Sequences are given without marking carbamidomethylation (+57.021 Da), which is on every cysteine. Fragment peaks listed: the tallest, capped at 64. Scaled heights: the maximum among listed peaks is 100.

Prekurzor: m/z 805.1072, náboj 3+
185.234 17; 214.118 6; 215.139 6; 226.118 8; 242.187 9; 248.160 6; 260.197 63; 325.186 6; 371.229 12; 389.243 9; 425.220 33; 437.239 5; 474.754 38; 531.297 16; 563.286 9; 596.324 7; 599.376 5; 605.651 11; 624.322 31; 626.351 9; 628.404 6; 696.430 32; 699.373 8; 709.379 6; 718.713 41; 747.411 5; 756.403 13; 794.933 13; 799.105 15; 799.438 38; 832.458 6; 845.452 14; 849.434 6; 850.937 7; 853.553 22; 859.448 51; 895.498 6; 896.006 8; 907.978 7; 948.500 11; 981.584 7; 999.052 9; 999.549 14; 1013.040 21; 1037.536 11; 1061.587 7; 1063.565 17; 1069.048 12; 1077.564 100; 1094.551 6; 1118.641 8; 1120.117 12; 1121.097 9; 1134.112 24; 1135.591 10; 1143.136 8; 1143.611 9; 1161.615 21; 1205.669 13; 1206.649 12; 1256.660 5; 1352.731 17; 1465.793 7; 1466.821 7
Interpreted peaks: b19(2+) = 1077.564, y2 = 260.197, b15(2+) = 859.448, prec-17(3+) = 799.438, b9(2+) = 474.754, b8(2+) = 425.220, y6 = 696.430, b6 = 624.322, b20(2+) = 1134.112, b18(2+) = 1013.040, y11 = 1352.731, b10(2+) = 531.297, prec-18(3+) = 799.105, b14(2+) = 794.933, y10 = 1205.669, b19-17(2+) = 1069.048, y3-18 = 371.229, b9 = 948.500, y3 = 389.243, y2-18 = 242.187, y15(2+) isotope = 896.006, y9 = 1118.641, internal-PQ = 226.118, b16(2+) = 907.978, b10 = 1061.587, b15-17(2+) = 850.937, b11-17(2+) = 596.324, internal-PQV = 325.186, y15(2+) = 895.498, b8 = 849.434, internal-EPPL = 437.239, y5 = 599.376
Putative peptide: RASHTAPQVLFSHREPPLELK
How sure: 99%
Other candidates: -
Chemical formula: C108H173N33O30; Calculated mass: 2412.3026 Da; Mass error: -1.2 ppm; Matched intensity: 64%; Bond coverage: 12 of 20

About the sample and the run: The sample was sourced from Homo sapiens. Recorded for this sample: material: high-grade serous ovarian tumour tissue; clinical group: high-grade serous ovarian cancer. Protease: trypsin. How were the ions fragmented? By HCD.